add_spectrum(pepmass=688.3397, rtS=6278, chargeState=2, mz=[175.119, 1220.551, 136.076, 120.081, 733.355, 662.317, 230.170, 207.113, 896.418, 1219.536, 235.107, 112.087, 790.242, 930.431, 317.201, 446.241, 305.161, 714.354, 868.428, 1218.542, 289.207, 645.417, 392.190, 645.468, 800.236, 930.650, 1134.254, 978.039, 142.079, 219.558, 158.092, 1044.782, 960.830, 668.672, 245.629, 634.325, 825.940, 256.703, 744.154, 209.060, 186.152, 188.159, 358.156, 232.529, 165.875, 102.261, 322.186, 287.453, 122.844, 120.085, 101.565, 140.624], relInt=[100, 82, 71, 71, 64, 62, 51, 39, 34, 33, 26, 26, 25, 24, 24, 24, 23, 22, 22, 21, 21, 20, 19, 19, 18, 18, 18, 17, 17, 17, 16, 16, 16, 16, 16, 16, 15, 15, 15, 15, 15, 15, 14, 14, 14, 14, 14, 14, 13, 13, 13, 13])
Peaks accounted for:
| m/z | ion |
|---|---|
| 175.12 | y1 |
| 322.19 | y2 |
| 714.35 | y6 |
| 930.43 | y8 |
| 317.20 | b1 |
| 446.24 | b2 |
| 662.32 | b4 |
| 733.36 | b5 |
| 896.42 | b6 |
| 158.09 | y1-NH3 |
| 305.16 | y2-NH3 |
| 392.19 | y3-NH3 |
| 289.21 | a1 |
| 634.33 | a4 |
| 868.43 | a6 |
| 207.11 | internal-AY-CO |
| 235.11 | internal-AY |
| 112.09 | immonium R-NH3 |
| 120.08 | immonium F |
| 136.08 | immonium Y |
| 230.17 | intact tag |
Matches:
  [TMT6plex]-SESEAYASFR (prob. 0.99)
Modifications: a TMT 6/10/11-plex tag on the N-terminus; Formula: C57[13C]4H91N14[15N]O21; Error: +2.2 ppm; Matched intensity: 57%; Protein: Histidine-rich glycoprotein (HRG, Q28640); Position in protein: 157-166; Organism: Oryctolagus cuniculus; Order taken from the database: S3-E4, A7-S8

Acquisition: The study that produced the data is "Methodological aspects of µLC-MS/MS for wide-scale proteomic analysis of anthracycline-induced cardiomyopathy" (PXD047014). The analysed material came from Oryctolagus cuniculus. Conditions of this sample: strain: New Zealand White; material: left ventricular myocardium; tmt channels: daunorubicin-treated and saline control, 3 animals each. Digestion was done with trypsin. The instrument was Q Exactive, and the fragmentation method was HCD.